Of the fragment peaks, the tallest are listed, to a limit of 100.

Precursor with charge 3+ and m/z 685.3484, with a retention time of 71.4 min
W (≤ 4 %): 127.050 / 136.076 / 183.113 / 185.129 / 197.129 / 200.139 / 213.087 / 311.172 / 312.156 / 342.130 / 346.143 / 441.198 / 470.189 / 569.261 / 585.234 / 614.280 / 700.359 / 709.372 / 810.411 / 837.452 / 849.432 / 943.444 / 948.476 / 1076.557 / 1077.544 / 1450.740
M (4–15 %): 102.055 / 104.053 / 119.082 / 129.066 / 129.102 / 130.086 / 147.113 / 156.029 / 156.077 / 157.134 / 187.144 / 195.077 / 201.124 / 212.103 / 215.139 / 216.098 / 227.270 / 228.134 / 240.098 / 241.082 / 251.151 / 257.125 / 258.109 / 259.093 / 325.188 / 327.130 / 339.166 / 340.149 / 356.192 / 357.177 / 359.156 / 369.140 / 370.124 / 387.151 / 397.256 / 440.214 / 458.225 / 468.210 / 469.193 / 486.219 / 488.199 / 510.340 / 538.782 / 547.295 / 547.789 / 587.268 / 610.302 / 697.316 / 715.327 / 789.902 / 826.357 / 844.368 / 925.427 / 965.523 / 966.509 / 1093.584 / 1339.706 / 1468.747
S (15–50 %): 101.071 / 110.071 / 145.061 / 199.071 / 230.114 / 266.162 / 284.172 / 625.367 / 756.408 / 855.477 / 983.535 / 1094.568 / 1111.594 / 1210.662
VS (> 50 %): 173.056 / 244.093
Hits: {"DGALTQEEVQQVMDLLHK": "99%"}
Calculated monoisotopic mass: 2053.0150 Da
Precursor error: +4.1 ppm
Backbone bonds with an ion: 16 of 17
Observed mass: 2053.023 Da
Order not fixed by the main ion series: D1-G2
Annotated peaks: 147.11 -> y1 | 284.17 -> y2 | 397.26 -> y3 | 510.34 -> y4 | 625.37 -> y5 | 756.41 -> y6 | 855.48 -> y7 | 983.54 -> y8 | 1111.59 -> y9 | 1210.66 -> y10 | 1339.71 -> y11 | 1468.75 -> y12 | 849.43 -> y14++ | 173.06 -> b2 | 244.09 -> b3 | 357.18 -> b4 | 458.23 -> b5 | 715.33 -> b7 | 844.37 -> b8 | 943.44 -> b9 | 129.10 -> y1-H2O | 130.09 -> y1-NH3 | 266.16 -> y2-H2O | 965.52 -> y8-H2O | 966.51 -> y8-NH3 | 1093.58 -> y9-H2O | 1094.57 -> y9-NH3 | 547.30 -> y9-H2O++ | 547.79 -> y9-NH3++ | 1450.74 -> y12-H2O | 789.90 -> y13-H2O++ | 339.17 -> b4-H2O | 440.21 -> b5-H2O | 569.26 -> b6-NH3 | 697.32 -> b7-H2O | 826.36 -> b8-H2O | 925.43 -> b9-H2O | 145.06 -> a2 | 216.10 -> a3 | 129.07 -> internal-GA | 157.13 -> internal-AL-CO | 185.13 -> internal-AL | 187.14 -> internal-LT-CO | 197.13 -> internal-LT-H2O | 200.14 -> internal-VQ-CO | 212.10 -> internal-TQ-H2O | 215.14 -> internal-LT | 228.13 -> internal-VQ | 230.11 -> internal-TQ | 240.10 -> internal-QE-H2O | 241.08 -> internal-EE-H2O | 251.15 -> internal-LH | 257.13 -> internal-QQ | 258.11 -> internal-QE | 259.09 -> internal-EE | 346.14 -> internal-VMD | 356.19 -> internal-VQQ | 359.16 -> internal-TQE | 369.14 -> internal-QEE-H2O | 387.15 -> internal-QEE | 486.22 -> internal-QEEV | 488.20 -> internal-TQEE | 101.07 -> imm Q | 102.06 -> imm E | 104.05 -> imm M | 110.07 -> imm H

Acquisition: The enzyme used for digestion was trypsin. The experiment used HCD for fragmentation.